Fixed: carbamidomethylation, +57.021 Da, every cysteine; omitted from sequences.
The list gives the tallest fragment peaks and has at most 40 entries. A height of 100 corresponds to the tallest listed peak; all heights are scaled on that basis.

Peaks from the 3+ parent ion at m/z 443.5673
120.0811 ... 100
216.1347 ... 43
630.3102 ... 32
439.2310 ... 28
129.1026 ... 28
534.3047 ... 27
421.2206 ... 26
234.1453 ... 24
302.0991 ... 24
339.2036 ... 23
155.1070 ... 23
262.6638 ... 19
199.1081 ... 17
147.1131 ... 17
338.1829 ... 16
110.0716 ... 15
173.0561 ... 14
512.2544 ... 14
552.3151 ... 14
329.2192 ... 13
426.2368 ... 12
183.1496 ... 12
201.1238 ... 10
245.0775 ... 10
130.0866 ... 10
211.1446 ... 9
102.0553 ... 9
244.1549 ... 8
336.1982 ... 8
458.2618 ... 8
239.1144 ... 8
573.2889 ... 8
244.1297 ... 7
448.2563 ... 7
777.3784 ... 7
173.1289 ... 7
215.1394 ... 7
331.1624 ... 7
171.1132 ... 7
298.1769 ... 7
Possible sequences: not identified

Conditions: Biological source: Borreliella burgdorferi.